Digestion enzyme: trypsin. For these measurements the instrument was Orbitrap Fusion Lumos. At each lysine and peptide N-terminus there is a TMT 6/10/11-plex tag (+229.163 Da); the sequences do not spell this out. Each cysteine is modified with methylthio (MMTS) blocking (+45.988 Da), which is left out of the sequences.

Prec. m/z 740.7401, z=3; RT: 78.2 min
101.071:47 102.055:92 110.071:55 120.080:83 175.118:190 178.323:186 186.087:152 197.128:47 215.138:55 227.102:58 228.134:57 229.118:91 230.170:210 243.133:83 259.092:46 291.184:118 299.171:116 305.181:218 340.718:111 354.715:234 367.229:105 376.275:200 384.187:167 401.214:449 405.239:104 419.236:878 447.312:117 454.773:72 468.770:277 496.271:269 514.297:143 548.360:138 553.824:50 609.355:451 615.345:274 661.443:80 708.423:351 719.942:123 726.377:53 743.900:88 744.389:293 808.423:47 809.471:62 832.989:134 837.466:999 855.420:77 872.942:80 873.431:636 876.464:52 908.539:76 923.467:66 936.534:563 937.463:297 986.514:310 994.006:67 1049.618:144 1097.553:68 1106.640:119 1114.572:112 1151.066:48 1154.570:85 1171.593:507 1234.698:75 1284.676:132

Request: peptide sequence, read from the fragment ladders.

A neutral mass of 2219.198 Da follows from the precursor at m/z 740.7401 with charge 3+.

y-ion series, C-terminus onward, starting at 19.018 (water plus a proton):
y1 175.118: +156.100 = R
y3 401.214: +226.096 = a gap (could be E + P, in either order)
y4 514.297: +113.083 = L/I
y5 615.345: +101.048 = T
y6 744.389: +129.044 = E
y7 873.431: +129.042 = E
y8 986.514: +113.083 = L/I
y9 1114.572: +128.058 = Q
y10 1171.593: +57.021 = G
y11 1284.676: +113.083 = L/I
What is left from the last y ion to MH+: 935.53 = an unread stretch

From the N-terminus, the b series, with one proton (1.007) as its origin:
b1 367.229: +366.222 = H with the terminal +229.16
b2 496.271: +129.042 = possibly E
b3 609.355: +113.084 = L/I
b4 708.423: +99.068 = V
b5 837.466: +129.043 = E
b6 936.534: +99.068 = V
b7 1049.618: +113.084 = L/I
b8 1106.640: +57.022 = G
b9 1234.698: +128.058 = Q

Putting the steps together: H[gap 129.042]LVEVLGQLEETL[gap 226.096]R. This is not a full sequence. Any L could be I.

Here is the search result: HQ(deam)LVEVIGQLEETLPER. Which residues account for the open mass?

Q(deam) accounts for the 129.042 gap (calc. 129.043).
PE accounts for the 226.096 gap (calc. 226.095).
Its calculated mass is 2219.200 Da, and the precursor gives 2219.198.

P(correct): 99%
Peaks accounted for: imm. Q (101.071), imm. E (102.055), imm. H (110.071), y1+ (175.118), internal GQ (186.087), internal TL-H2O (197.128), internal TL (215.138), internal PE (227.102), internal VE (229.118), tag ion (230.170), internal Q(deam)L (243.133), internal EE (259.092), y5-H2O++ (299.171), b3++ (305.181), b4++ (354.715), b1+ (367.229), y3-NH3+ (384.187), y3+ (401.214), b5++ (419.236), b6++ (468.770), b2+ (496.271), y4+ (514.297), b8++ (553.824), b3+ (609.355), y5+ (615.345), b4+ (708.423), y6-H2O+ (726.377), y6+ (744.389), a5+ (809.471), b5+ (837.466), y7-H2O+ (855.420), y7+ (873.431), a6+ (908.539), b6+ (936.534), y8+ (986.514), b7+ (1049.618), y9-NH3+ (1097.553), b8+ (1106.640), y9+ (1114.572), y10-NH3+ (1154.570), y10+ (1171.593), b9+ (1234.698), y11+ (1284.676)